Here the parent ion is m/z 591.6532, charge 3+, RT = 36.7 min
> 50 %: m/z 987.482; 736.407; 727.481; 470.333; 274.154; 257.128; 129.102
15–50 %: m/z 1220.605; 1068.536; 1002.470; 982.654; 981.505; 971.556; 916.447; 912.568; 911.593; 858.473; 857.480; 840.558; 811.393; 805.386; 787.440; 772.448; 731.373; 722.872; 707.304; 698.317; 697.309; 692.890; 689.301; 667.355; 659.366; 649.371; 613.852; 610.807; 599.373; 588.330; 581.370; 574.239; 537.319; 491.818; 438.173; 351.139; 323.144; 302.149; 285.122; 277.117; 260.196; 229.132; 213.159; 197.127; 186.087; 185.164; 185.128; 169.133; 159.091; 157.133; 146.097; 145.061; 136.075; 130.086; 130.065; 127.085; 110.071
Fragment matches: y(2) +IK at 260.196; y(4) +PI at 470.333; y(5) +E at 599.373; y(7) +LK at 840.558; y(8) +A at 911.593; y(9)(2+) +A at 491.818; y(11)(2+) +DE at 613.852; y(12)(2+) +A at 649.371; y(13)(2+) +S at 692.890; y(14)(2+) +S at 736.407; b(2) +[+26.0157]-QF at 302.149; y(1)-H2O at 129.102; y(1)-NH3 at 130.086; y(5)-H2O at 581.370; b(2)-NH3 at 285.122; a(1) at 127.085; a(2) at 274.154
Potential peptides: {"[+26.0157]-QFSSADEAALKEPIIK": "85%"}
Theoretical neutral mass: 1771.9356 Da
Precursor mass error: +1.2 ppm
Cleavages seen: 10 of 15
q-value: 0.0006
Neutral mass: 1771.938 Da
Order not shown by the fragments: Q1-F2, D6-E7, L10-K11, P13-I14, I15-K16

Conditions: Digestion was done with trypsin. Measured on Orbitrap Fusion Lumos (HCD).